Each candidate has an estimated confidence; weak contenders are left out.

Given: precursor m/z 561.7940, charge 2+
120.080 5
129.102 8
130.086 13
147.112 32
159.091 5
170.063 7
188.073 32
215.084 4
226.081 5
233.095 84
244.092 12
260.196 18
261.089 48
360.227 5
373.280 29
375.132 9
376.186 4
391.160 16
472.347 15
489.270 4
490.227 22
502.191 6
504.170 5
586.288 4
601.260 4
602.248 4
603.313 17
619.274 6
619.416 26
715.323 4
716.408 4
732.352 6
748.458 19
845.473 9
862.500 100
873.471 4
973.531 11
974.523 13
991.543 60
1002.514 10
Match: MENEFVLIK
Posterior probability: 0.99
Formula: C51H83N11O15S
Monoisotopic mass: 1121.5791 Da
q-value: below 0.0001
Peak assignments: 120.080 (F immonium); 129.102 (y1-H2O); 130.086 (y1-NH3); 147.112 (y1); 226.081 (internal EN-H2O); 233.095 (a2); 244.092 (internal EN); 260.196 (y2); 261.089 (b2); 360.227 (internal FVL); 373.280 (y3); 375.132 (b3); 376.186 (internal EFV); 391.160 (internal NEF); 472.347 (y4); 489.270 (internal EFVL); 490.227 (internal NEFV); 504.170 (b4); 619.416 (y5); 748.458 (y6); 845.473 (y7-NH3); 862.500 (y7); 973.531 (y8-H2O); 974.523 (y8-NH3); 991.543 (y8)

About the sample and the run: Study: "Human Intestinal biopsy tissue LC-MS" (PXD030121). The sample was prepared from Homo sapiens. The sample: material: colon biopsy tissue; clinical group: severe ulcerative colitis; treatment: none (no infliximab history). The enzyme used for digestion was trypsin. These are HCD spectra acquired on Orbitrap Exploris 480.